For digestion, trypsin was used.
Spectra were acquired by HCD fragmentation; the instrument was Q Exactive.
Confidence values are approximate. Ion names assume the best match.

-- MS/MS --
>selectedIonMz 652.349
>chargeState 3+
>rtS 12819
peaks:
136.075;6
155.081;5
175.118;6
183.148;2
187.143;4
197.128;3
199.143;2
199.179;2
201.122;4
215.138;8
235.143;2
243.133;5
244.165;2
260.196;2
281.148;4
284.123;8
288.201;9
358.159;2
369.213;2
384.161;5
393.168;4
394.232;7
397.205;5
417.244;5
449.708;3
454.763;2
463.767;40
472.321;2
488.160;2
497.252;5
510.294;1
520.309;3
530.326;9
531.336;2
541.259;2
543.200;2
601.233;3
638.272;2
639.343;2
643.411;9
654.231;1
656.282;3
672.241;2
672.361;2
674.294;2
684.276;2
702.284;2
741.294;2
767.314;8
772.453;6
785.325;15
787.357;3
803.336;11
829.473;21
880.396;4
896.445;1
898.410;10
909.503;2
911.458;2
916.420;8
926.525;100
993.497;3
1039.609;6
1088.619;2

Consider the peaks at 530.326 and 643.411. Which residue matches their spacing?
The spacing comes out at 113.085. That corresponds to leucine or isoleucine (L/I), residue mass 113.084.

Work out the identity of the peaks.
175.12: y1+ +R
288.20: y2+ +L
417.24: y3+ +E
530.33: y4+ +I
643.41: y5+ +L
772.45: y6+ +E
829.47: y7+ +G
926.53: y8+ +P
463.77: y8++
1039.61: y9+ +L
520.31: y9++
243.13: b2+ +IE
358.16: b3+ +D
702.28: b7+
803.34: b8+ +T
916.42: b9+ +L
909.50: y8-NH3+
454.76: y8-H2O++
684.28: b7-H2O+
785.33: b8-H2O+
898.41: b9-H2O+
215.14: a2+
674.29: a7+
155.08: internal-PG
284.12: internal-PGE
397.21: internal-LPGE

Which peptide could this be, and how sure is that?
IEDAGDTTLLPGELIELR
Estimated probability: 99%

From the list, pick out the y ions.
y1, y2, y3, y4, y5, y6, y7, y8 and y9.

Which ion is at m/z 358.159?
m/z 358.159, ion b3+, the first 3 residues (IED), charge 1+.

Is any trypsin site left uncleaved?
No.

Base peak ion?
You are looking at y8+ at m/z 926.525, which corresponds to the last 8 residues (PGELIELR), charge 1+.